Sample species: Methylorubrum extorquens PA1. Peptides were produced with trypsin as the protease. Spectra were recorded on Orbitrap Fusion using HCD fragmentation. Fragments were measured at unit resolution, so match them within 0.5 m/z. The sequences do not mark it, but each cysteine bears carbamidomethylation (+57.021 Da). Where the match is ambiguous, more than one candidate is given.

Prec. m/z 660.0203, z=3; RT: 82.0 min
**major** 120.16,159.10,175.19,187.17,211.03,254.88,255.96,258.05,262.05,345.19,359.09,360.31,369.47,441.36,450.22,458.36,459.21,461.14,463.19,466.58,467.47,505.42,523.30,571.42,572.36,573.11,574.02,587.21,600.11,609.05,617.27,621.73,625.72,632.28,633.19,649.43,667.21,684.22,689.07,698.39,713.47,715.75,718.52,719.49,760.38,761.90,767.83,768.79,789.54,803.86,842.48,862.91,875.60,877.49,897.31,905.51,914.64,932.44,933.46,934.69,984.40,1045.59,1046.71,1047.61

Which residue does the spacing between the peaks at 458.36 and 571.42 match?
A difference of 113.06 is observed; it matches leucine or isoleucine (L/I), residue mass 113.08.

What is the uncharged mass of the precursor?
Evaluating 3 × (m/z − 1.00728) gives 1977.039 Da.

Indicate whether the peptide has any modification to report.
Negative.

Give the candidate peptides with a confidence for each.
TCDKALAATEQAFLVALR
Confidence: 99%

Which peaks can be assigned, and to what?
718.52 -> y6 | 571.42 -> y5 | 789.54 -> y7 | 760.38 -> b7 | 359.09 -> b3-H2O or y3 | 466.58 -> b9^2+ | 120.16 -> Imm-F | 262.05 -> b2 | 932.44 -> b9 | 175.19 -> y1 | 572.36 -> y5 13C | 458.36 -> y4 | 1046.71 -> y9 | 345.19 -> b6^2+

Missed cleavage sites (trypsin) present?
After K4; 1 in total.

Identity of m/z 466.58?
The ion b9^2+ accounts for m/z 466.58: the first 9 residues (TCDKALAAT), charge 2+.

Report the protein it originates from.
META domain-containing protein (KEC54_04890, A0AAX3WK04), residues 123 to 140; it is shared, with other genes numbering 1.

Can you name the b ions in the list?
b2, b6, b7 and b9.